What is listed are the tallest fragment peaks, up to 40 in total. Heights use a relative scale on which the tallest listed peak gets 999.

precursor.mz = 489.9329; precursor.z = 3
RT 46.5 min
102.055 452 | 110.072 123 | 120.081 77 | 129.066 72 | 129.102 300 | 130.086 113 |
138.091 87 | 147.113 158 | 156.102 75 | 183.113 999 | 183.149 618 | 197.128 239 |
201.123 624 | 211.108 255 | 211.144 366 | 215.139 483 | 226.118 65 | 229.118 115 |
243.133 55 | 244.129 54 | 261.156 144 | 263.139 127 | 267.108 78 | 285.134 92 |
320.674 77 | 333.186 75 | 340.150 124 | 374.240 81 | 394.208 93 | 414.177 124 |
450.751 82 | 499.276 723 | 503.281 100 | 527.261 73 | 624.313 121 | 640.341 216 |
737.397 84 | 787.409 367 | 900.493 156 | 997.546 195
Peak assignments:
ion	m/z
y1	147.113
y2	261.156
y3	374.240
y4	503.281
y5	640.341
y5^2+	320.674
y6	787.409
y6^2+	394.208
y7	900.493
y7^2+	450.751
y8	997.546
y8^2+	499.276
b2	229.118
y1-H2O	129.102
y1-NH3	130.086
y2-NH3	244.129
b2-H2O	211.108
b3-H2O	340.150
a1	102.055
a2	201.123
int(IP-CO)	183.149
int(IP)	211.144
int(EI-CO)	215.139
int(EI)	243.133
int(HE)	267.108
int(FH)	285.134
int(FHE)	414.177
int(LFHE)	527.261
int(PLFHE)	624.313
int(PLFHEL)	737.397
immonium H	110.072
immonium F	120.081
Peptide candidates:
1. EVEIPLFHELNK | 0.99
Modifications: none | Chemical formula: C68H106N16O20 | Precursor error: -0.0 ppm | Bond coverage: 9 of 11 | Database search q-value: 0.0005 | Precursor neutral mass: 1466.777 Da | Order not fixed by the main ion series: E1-V2, E3-I4

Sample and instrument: The proteins were cleaved with trypsin. Which instrument and fragmentation? Q Exactive HF and HCD.